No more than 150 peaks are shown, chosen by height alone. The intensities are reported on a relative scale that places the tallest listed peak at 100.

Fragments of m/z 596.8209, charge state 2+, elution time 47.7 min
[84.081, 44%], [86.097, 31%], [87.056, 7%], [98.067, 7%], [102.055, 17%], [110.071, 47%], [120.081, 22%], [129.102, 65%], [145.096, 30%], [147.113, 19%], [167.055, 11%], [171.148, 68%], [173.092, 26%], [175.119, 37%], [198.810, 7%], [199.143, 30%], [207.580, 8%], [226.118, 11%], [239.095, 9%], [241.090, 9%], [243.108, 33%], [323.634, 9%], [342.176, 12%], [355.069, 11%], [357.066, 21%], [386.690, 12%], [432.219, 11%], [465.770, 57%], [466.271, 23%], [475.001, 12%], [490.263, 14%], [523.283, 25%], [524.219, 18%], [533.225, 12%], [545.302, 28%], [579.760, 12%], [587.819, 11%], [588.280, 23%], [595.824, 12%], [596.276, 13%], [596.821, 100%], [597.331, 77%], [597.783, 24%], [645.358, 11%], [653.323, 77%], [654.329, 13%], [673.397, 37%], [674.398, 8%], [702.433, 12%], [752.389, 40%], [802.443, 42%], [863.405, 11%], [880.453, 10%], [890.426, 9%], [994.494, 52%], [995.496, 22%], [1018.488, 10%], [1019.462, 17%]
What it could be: {"VVNQVYEVSR": 0.99}
Modifications: none | Elemental formula: C52H85N15O17 | Theoretical neutral mass: 1191.6248 Da | Intensity explained: 38% | Protein's organism: Bacillus atrophaeus | Measured neutral mass: 1191.627 Da | Order not shown by the fragments: E7-S9
Annotation:
87.056 Imm-N
102.055 Imm-E
171.148 a2
175.119 y1
199.143 b2
342.176 internal VNQ
432.219 y7-NH3 2+
490.263 y4
523.283 b5-NH3
587.819 precursor-H2O 2+
596.821 precursor 2+
653.323 y5
654.329 y5 iso1
752.389 y6
880.453 y7
994.494 y8
995.496 y8 iso1

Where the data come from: The analysed material came from Bacillus atrophaeus ATCC 9372. Sample conditions: strain: ATCC 9372; material: spores; extract: SDS-PAGE single band, trypsin digest. Proteolysis: trypsin. MS used: Q Exactive HF.